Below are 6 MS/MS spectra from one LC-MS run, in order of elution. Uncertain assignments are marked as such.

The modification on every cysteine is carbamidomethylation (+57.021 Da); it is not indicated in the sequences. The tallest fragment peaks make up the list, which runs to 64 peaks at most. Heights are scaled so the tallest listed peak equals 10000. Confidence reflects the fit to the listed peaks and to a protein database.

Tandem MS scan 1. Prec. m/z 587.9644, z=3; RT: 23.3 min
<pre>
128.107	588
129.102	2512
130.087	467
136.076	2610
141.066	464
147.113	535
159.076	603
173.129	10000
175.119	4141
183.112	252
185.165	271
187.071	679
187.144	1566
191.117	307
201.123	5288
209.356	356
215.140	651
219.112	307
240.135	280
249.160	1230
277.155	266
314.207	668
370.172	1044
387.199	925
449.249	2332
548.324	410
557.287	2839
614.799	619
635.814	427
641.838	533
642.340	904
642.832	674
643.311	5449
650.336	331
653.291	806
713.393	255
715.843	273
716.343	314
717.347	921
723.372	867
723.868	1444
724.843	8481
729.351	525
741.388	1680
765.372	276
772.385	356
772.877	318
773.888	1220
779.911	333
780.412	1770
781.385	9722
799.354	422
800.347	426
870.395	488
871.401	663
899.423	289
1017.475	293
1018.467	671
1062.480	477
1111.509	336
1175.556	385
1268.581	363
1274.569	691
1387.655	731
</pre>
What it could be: {"TVIYGDTDRPSGIPDR": "more likely than not, 75%"}
Explained peaks: 136.076 (Y immonium); 173.129 (a2); 175.119 (y1); 183.112 (b2-H2O); 201.123 (b2); 249.160 (int IY-CO); 277.155 (int IY); 314.207 (b3); 370.172 (y3-NH3); 387.199 (y3); 449.249 (y8(2+)); 557.287 (y10(2+)); 614.799 (y11(2+)); 643.311 (y12(2+)); 715.843 (y13-H2O(2+)); 716.343 (y13-H2O(2+) 13C); 723.372 (y7-H2O); 724.843 (y13(2+)); 741.388 (y7); 772.385 (y14-H2O(2+)); 772.877 (y14-NH3(2+)); 781.385 (y14(2+)); 1268.581 (y12-NH3)

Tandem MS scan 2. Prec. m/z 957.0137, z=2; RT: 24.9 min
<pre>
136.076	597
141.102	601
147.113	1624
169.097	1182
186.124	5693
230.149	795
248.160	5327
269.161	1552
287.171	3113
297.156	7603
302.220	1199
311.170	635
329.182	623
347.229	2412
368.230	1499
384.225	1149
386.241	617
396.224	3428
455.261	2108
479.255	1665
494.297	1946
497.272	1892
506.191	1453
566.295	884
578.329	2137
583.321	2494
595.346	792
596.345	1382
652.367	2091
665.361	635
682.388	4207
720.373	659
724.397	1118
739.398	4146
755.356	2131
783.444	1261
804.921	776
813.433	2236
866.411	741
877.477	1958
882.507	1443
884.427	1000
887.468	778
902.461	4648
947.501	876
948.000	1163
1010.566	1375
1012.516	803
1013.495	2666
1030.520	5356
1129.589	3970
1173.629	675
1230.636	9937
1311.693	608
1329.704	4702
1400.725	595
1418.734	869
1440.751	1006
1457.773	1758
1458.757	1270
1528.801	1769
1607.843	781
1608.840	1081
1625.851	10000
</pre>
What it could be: {"TGKPAQVTVQYSGTFVTK with an M+1 precursor": "almost certain, 99%"}
Mods: none
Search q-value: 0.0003
Explained peaks: 136.076 (Y immonium); 141.102 (int PA-CO); 147.113 (y1); 169.097 (int PA); 186.124 (int GK); 230.149 (y2-H2O); 248.160 (y2); 269.161 (b3-H2O); 287.171 (b3); 297.156 (int PAQ); 311.170 (int QVT-H2O); 329.182 (int QVT); 347.229 (y3); 384.225 (b4); 396.224 (int PAQV); 455.261 (b5); 494.297 (y4); 497.272 (b10-NH3(2+)); 566.295 (b6-NH3); 583.321 (b6); 595.346 (y5); 596.345 (int PAQVTV); 652.367 (y6); 665.361 (y12(2+)); 682.388 (b7); 720.373 (y13-H2O(2+)); 739.398 (y7); 783.444 (b8); 804.921 (y15-NH3(2+)); 813.433 (y15(2+)); 877.477 (y16(2+)); 882.507 (b9); 902.461 (y8); 947.501 (precursor-H2O(2+)); 948.000 (precursor-NH3(2+)); 1010.566 (b10); 1012.516 (y9-H2O); 1013.495 (y9-NH3); 1030.520 (y9); 1129.589 (y10); 1173.629 (b11); 1230.636 (y11); 1311.693 (y12-H2O); 1329.704 (y12); 1400.725 (b14-H2O); 1418.734 (b14); 1457.773 (y13); 1528.801 (y14); 1607.843 (y15-H2O); 1608.840 (y15-NH3); 1625.851 (y15)

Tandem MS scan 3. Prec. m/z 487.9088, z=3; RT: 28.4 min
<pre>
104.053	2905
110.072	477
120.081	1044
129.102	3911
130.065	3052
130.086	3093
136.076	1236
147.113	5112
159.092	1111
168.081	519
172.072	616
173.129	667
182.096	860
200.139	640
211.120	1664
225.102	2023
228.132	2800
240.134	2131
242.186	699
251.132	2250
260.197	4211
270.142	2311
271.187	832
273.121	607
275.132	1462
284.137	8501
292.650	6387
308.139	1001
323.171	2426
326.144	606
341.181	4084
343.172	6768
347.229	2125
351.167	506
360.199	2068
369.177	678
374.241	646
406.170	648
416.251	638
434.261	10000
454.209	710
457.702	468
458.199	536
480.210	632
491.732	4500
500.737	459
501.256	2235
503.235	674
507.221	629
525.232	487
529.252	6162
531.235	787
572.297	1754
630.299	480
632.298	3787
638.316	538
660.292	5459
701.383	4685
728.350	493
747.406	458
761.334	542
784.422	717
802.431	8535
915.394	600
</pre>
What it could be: {"ARDWMTD[-18.0106]GISSLK": "highly likely, 85%"}
Mods: dehydration on D7
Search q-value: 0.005
Explained peaks: 104.053 (M immonium); 129.102 (y1-H2O); 130.086 (y1-NH3); 147.113 (y1); 159.092 (W immonium); 211.120 (b2-NH3); 242.186 (y2-H2O); 260.197 (y2); 326.144 (b3-NH3); 343.172 (b3); 347.229 (y3); 369.177 (int TD[-18.0106]GI); 416.251 (y4-H2O); 434.261 (y4); 501.256 (a4); 529.252 (b4); 632.298 (a5); 660.292 (b5); 701.383 (y7); 761.334 (b6); 784.422 (y8-H2O); 802.431 (y8)

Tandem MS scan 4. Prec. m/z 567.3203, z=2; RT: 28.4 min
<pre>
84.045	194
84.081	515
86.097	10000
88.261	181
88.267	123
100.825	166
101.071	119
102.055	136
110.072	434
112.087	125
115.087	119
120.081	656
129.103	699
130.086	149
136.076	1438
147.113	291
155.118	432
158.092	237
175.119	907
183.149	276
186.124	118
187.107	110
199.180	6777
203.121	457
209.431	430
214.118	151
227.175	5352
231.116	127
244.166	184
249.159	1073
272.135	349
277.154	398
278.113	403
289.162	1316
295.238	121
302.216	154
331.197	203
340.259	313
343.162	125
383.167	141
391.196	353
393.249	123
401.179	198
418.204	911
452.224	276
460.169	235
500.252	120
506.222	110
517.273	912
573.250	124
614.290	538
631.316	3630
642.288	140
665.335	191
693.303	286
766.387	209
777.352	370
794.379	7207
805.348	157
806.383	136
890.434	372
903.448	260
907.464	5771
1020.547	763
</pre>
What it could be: {"LLIYNVENR": "more likely than not, 75%"}
Explained peaks: 84.045 (E-H2O immonium); 86.097 (L/I immonium); 102.055 (E immonium); 112.087 (R-NH3 immonium); 136.076 (Y immonium); 158.092 (y1-NH3); 175.119 (y1); 186.124 (int NV-CO); 199.180 (a2); 214.118 (int NV); 227.175 (b2); 249.159 (int IY-CO); 272.135 (y2-NH3); 277.154 (int IY); 278.113 (int YN); 289.162 (y2); 340.259 (b3); 343.162 (int NVE); 391.196 (int IYN); 401.179 (y3-NH3); 418.204 (y3); 500.252 (y4-NH3); 506.222 (int YNVE); 517.273 (y4); 614.290 (y5-NH3); 631.316 (y5); 777.352 (y6-NH3); 794.379 (y6); 890.434 (y7-NH3); 907.464 (y7); 1020.547 (y8)

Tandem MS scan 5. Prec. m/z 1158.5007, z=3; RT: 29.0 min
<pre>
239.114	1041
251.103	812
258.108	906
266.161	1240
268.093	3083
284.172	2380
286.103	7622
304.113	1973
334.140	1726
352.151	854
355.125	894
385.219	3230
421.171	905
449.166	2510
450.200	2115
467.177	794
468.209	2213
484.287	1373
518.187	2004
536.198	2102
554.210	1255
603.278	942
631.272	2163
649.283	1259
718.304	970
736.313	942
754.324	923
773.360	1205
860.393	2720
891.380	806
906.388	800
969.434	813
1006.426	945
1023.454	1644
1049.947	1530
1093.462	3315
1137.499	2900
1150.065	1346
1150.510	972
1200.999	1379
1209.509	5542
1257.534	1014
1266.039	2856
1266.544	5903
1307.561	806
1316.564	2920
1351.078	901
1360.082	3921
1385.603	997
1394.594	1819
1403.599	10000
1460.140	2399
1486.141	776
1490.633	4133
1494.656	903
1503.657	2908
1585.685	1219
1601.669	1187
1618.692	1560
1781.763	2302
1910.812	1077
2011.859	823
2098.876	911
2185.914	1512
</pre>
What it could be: {"DSTYSLSSTLTMSSTEYQSHENYSCEVTHK with an M+1 precursor": "almost certain, 99%"}
Mods: only the fixed ones
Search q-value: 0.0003
Explained peaks: 239.114 (int TH); 251.103 (int YS); 266.161 (y2-H2O); 284.172 (y2); 286.103 (b3-H2O); 304.113 (b3); 334.140 (int STY-H2O); 352.151 (int STY); 385.219 (y3); 421.171 (int EYQ); 449.166 (b4-H2O); 467.177 (b4); 484.287 (y4); 536.198 (b5-H2O); 554.210 (b5); 649.283 (b6-H2O); 736.313 (b7-H2O); 754.324 (b7); 773.360 (y6); 860.393 (y7); 891.380 (y14(2+)); 1006.426 (y16(2+)); 1023.454 (y8); 1049.947 (y17(2+)); 1093.462 (y18(2+)); 1137.499 (y9); 1200.999 (y20-NH3(2+)); 1209.509 (y20(2+)); 1257.534 (y21-NH3(2+)); 1266.039 (y21(2+)); 1266.544 (y10); 1307.561 (y22-H2O(2+)); 1316.564 (y22(2+)); 1351.078 (y23-H2O(2+)); 1360.082 (y23(2+)); 1394.594 (y24-H2O(2+)); 1403.599 (y11); 1460.140 (y25(2+)); 1490.633 (y12); 1494.656 (y26-H2O(2+)); 1503.657 (y26(2+)); 1601.669 (y13-NH3); 1618.692 (y13); 1781.763 (y14); 1910.812 (y15); 2011.859 (y16); 2098.876 (y17); 2185.914 (y18)

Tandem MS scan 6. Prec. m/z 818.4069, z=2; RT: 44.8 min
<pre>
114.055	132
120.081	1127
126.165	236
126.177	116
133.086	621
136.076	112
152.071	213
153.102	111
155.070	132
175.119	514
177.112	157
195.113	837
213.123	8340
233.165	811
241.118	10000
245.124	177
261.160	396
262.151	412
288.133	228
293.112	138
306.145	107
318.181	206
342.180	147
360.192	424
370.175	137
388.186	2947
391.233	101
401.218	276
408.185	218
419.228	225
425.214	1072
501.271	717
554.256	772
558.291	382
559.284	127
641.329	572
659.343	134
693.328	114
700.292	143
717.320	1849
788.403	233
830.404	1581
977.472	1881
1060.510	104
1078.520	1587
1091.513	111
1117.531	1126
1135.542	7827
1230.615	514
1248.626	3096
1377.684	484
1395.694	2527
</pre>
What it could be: {"[+26.0157]-DVFLGTFLYEYSR": "highly likely, 85%"}
Mods: an acetaldehyde adduct on the N-terminus
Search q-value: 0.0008
Explained peaks: 114.055 (a1); 120.081 (F immonium); 136.076 (Y immonium); 175.119 (y1); 213.123 (a2); 233.165 (int FL-CO); 241.118 (b2); 245.124 (y2-NH3); 261.160 (int FL); 262.151 (y2); 288.133 (int GTF-H2O); 293.112 (int YE); 306.145 (int GTF); 318.181 (int FLG); 360.192 (a3); 370.175 (b3-H2O); 388.186 (b3); 408.185 (y3-NH3); 419.228 (int FLGT); 425.214 (y3); 501.271 (b4); 554.256 (y4); 558.291 (b5); 641.329 (b6-H2O); 659.343 (b6); 700.292 (y5-NH3); 717.320 (y5); 788.403 (b7-H2O); 830.404 (y6); 977.472 (y7); 1060.510 (y8-H2O); 1078.520 (y8); 1117.531 (y9-H2O); 1135.542 (y9); 1230.615 (y10-H2O); 1248.626 (y10); 1377.684 (y11-H2O); 1395.694 (y11)

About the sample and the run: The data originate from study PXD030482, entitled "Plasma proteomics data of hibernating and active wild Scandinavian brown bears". The sample material stems from Ursus arctos arctos. Experimental condition: material: blood plasma (EDTA); extract: 50K MWCO filter permeate. Digestion of the proteins employed trypsin. The measurements used Q Exactive HF as the mass spectrometer and HCD for fragmentation.